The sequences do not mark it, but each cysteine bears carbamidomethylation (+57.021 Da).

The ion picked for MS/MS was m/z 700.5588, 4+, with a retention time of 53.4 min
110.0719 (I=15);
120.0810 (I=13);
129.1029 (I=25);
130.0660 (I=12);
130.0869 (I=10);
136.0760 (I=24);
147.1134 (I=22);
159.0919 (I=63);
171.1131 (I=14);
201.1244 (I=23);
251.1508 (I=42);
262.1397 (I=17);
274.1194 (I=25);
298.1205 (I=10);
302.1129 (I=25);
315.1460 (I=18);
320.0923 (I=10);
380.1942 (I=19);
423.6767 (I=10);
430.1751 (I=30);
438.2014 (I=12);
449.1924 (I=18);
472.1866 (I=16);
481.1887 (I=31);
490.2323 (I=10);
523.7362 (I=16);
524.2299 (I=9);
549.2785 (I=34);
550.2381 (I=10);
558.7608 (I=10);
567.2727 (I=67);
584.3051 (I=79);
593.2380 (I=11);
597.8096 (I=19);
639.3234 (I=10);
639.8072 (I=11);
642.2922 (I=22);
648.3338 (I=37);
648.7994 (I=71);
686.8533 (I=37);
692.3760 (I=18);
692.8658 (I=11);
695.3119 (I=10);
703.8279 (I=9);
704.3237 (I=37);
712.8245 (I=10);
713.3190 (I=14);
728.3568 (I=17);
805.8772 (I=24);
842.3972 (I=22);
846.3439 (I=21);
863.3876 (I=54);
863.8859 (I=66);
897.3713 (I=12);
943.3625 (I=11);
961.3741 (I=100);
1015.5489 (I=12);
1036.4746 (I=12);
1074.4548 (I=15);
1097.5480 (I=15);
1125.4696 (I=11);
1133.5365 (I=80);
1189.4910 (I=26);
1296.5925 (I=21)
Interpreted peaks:
147.1134,y1 +K
262.1397,y2 +D
584.3051,y5 +PPQ
728.3568,y7 +GS
842.3972,y8 +N
490.2323,y9^2 +H
1036.4746,y10 +G
1133.5365,y11 +P
567.2727,y11^2
1296.5925,y12 +Y
648.7994,y12^2
712.8245,y13^2 +Q
805.8772,y14^2 +W
863.3876,y15^2 +D
251.1508,b2 +LH
380.1942,b3 +E
642.2922,b5 +FD
846.3439,b7 +GM(ox)
423.6767,b7^2
961.3741,b8 +D
481.1887,b8^2
1074.4548,b9 +I
1189.4910,b10 +D
129.1029,y1-18
130.0869,y1-17
558.7608,y11-17^2
639.8072,y12-18^2
703.8279,y13-18^2
704.3237,y13-17^2
897.3713,b8-64
943.3625,b8-18
472.1866,b8-18^2
274.1194,int(DW-28)
302.1129,int(DW)
315.1460,int(WQ)
320.0923,int(DGM(ox))
430.1751,int(DWQ)
438.2014,int(PPQD)
550.2381,int(PGHNGS)
593.2380,int(DWQY)
110.0719,immonium H
120.0810,immonium F
136.0760,immonium Y
159.0919,immonium W
863.8859,y15^2+i
Sequences that fit: {"LHEFDGM(ox)DIDWQYPGHNGSPPQDK": "very high, 99%"}
PTMs: oxidation on M7; Formula: C123H171N33O41S; Precursor error: +1.1 ppm; Matched intensity: 79%; Cleavages seen: 17 of 23; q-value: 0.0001; From protein: chitinase (chia.1, Q7ZVF1); Protein positions: 130-153; Organism: Danio rerio; Precursor neutral mass: 2798.206 Da

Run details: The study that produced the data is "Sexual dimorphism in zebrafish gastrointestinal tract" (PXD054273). The analysed material came from Danio rerio. Experimental condition: material: gastrointestinal tract. Enzyme used for proteolysis: trypsin. Recorded with HCD fragmentation (instrument: Q Exactive HF).